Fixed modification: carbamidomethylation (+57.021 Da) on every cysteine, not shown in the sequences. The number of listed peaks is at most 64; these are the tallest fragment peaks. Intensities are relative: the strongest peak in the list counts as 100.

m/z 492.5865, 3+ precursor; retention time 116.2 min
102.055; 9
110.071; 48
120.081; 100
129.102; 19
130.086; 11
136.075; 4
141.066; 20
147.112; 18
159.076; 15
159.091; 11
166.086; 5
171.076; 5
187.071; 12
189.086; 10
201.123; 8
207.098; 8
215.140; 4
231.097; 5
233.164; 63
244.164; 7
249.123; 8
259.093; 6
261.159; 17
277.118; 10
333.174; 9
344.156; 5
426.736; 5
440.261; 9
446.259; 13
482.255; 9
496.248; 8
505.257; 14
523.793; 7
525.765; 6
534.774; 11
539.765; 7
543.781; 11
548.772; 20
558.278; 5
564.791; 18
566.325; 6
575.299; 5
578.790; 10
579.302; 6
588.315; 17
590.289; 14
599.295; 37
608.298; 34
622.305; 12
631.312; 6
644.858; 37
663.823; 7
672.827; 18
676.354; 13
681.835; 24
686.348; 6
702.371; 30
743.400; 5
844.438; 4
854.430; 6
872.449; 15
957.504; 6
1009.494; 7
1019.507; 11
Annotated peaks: 207.10 [y2+ +ST] | 344.16 [y3+ +H] | 844.44 [y8+] | 957.50 [y9+ +L] | 543.78 [y10++ +E] | 608.30 [y11++ +E] | 681.84 [y12++ +F] | 261.16 [b2+ +LF] | 102.06 [y1-H2O+] | 189.09 [y2-H2O+] | 534.77 [y10-H2O++] | 599.30 [y11-H2O++] | 672.83 [y12-H2O++] | 233.16 [a2+] | 141.07 [int AS-H2O] | 159.08 [int AS] | 231.10 [int EE-CO] | 249.12 [int FE-CO] | 259.09 [int EE] | 277.12 [int FE] | 110.07 [immonium H] | 120.08 [immonium F]
Top hit: LFEELVRASSHST
Est. probability: 0.99
Alternative assignments: nothing close
Chemical formula: C64H102N18O22; Calculated monoisotopic mass: 1474.7416 Da; Error: -2.7 ppm; Share of listed intensity explained: 51%; Bond coverage: 7 of 12; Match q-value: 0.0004; Source protein: Isoform M1 of Pyruvate kinase PKM (PKM, P14618-2); Measured neutral mass: 1474.738 Da; Residues the ladder does not order: V6-S10, S12-T13

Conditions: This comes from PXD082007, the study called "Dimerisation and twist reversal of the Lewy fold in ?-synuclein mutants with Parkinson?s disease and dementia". Biological source: Homo sapiens. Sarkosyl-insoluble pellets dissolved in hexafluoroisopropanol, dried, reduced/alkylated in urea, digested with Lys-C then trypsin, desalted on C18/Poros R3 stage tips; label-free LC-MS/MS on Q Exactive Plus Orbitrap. Cleaved with trypsin. Fragmentation used: HCD.